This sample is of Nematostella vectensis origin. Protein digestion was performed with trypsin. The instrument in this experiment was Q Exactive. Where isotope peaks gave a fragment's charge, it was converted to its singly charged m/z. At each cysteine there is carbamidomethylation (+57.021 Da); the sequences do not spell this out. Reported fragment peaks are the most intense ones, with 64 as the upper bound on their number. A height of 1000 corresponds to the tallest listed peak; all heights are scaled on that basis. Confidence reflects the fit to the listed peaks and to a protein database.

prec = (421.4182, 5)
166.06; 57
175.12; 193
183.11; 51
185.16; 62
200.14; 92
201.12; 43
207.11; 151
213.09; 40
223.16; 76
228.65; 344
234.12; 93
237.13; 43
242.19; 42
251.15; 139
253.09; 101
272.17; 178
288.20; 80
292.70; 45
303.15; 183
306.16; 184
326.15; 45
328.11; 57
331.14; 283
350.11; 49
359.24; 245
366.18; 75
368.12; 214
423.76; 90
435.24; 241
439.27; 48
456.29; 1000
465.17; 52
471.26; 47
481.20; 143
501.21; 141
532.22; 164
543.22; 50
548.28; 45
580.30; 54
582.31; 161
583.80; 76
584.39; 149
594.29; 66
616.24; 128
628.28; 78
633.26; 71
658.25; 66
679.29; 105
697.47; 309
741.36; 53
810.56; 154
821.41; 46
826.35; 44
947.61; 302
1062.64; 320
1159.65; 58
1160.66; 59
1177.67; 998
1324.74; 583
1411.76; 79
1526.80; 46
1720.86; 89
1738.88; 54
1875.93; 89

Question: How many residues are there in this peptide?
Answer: 18 residues.

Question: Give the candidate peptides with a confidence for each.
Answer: NIHPDDSFDDHIIKPALR (firm, 99%)

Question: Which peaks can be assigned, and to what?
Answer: y1 = 175.12 | a2 = 200.14 | internal PD = 213.09 | internal IH-CO = 223.16 | y4^2 = 228.65 | internal IK = 242.19 | internal IH = 251.15 | internal DH = 253.09 | y2 = 288.20 | y5^2 = 292.70 | internal PDD = 328.11 | y3 = 359.24 | internal DHI = 366.18 | internal DDH = 368.12 | y4-NH3 = 439.27 | y4 = 456.29 | y12^3 = 471.26 | internal DDHI = 481.20 | y5 = 584.39 | y6 = 697.47 | y7 = 810.56 | y14^2 = 821.41 | y8 = 947.61 | y9 = 1062.64 | y10-H2O = 1159.65 | y10-H2O M+1 = 1160.66 | y10 = 1177.67 | y11 = 1324.74 | y12 = 1411.76 | y13 = 1526.80 | y15-H2O = 1720.86 | y15 = 1738.88 | y16 = 1875.93

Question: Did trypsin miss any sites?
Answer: None were missed.

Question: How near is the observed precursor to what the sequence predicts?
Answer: From the calculated m/z, 421.4182, an error of +0.1 ppm follows.

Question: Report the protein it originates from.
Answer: Dynein light intermediate chain (NEMVEDRAFT_v1g40628, A7RRH9), residues 290 to 307.

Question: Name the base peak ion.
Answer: Identity of m/z 456.29: y4 - the last 4 residues (PALR), charge 1+.